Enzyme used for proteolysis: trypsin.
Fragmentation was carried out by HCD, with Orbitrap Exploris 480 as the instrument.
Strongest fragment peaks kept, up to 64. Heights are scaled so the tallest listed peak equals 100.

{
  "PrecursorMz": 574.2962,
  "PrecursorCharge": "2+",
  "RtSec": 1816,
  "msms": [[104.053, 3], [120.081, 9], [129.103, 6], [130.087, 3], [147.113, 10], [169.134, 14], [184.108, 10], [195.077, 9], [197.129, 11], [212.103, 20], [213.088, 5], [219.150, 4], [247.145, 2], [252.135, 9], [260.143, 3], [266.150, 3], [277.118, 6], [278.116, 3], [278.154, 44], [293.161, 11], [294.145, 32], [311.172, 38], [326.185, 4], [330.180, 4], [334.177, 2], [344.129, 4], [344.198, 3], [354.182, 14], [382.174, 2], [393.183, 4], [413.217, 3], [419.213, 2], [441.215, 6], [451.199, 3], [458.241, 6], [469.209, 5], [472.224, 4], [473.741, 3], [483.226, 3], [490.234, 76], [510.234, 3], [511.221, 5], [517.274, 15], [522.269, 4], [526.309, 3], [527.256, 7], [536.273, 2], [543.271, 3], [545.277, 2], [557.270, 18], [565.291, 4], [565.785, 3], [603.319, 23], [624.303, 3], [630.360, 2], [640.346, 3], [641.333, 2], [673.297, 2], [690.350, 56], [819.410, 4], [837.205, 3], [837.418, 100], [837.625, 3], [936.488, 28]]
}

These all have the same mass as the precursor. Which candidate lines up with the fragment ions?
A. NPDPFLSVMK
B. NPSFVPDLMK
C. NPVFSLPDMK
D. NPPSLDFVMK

Answer: C

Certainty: confident, 99%
Fragment assignments:
y1	147.11
y2	278.15
y3	393.18
y4	490.23
y5	603.32
y6	690.35
y7	837.42
y7(2+)	419.21
y8	936.49
y9(2+)	517.27
b2	212.10
b3	311.17
b4	458.24
b5	545.28
y1-H2O	129.10
y1-NH3	130.09
y2-H2O	260.14
y4-H2O	472.22
y7-H2O	819.41
b2-NH3	195.08
b3-H2O	293.16
b3-NH3	294.15
b4-NH3	441.22
b6-H2O	640.35
b6-NH3	641.33
a2	184.11
p-H2O(2+)	565.29
p-NH3(2+)	565.79
int. PV-CO	169.13
int. PV	197.13
int. PD	213.09
int. VF-CO	219.15
int. VF	247.15
int. VFS	334.18
int. PDM	344.13
int. PVF	344.20
Imm-M	104.05
Imm-F	120.08